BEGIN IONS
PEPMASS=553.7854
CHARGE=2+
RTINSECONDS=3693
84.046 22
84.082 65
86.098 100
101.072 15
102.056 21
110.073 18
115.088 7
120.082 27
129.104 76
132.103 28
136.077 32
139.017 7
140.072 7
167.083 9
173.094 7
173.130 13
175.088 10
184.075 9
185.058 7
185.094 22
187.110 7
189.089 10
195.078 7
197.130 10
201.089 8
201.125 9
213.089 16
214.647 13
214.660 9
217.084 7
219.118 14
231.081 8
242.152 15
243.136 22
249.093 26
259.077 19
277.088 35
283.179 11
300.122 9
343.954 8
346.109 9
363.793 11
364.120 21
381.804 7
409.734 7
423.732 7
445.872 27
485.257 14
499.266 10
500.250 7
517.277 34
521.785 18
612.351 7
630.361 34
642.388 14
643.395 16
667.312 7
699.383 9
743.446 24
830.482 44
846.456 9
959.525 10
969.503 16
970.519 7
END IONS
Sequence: M(ox)ESIIRNDL
ID confidence: 0.99
Modified residues: oxidation on M1 | Precursor error: +11.3 ppm | Backbone bonds with an ion: 6 of 8 | Order not fixed by the main ion series: R6-D8
Peaks accounted for: 84.05 = immonium E-H2O, 86.10 = immonium L/I, 102.06 = immonium E, 132.10 = y1, 213.09 = b2-CH4SO, 249.09 = a2, 259.08 = b2-H2O, 277.09 = b2, 300.12 = b3-CH4SO, 346.11 = b3-H2O, 364.12 = b3, 499.27 = y4-H2O, 500.25 = y4-NH3, 517.28 = y4, 521.79 = parent-CH4SO(2+), 612.35 = y5-H2O, 630.36 = y5, 743.45 = y6, 830.48 = y7, 959.53 = y8

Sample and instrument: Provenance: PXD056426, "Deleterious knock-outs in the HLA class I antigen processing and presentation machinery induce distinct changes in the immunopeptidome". Sample source (organism): Homo sapiens. Recorded for this sample: strain: HAP1; material: cultured cells; extract: HLA class I immunopeptides (W6/32 immunoprecipitation). Prep note: protease digestion skipped. The spectra come from Q Exactive HF, and fragmentation was by HCD.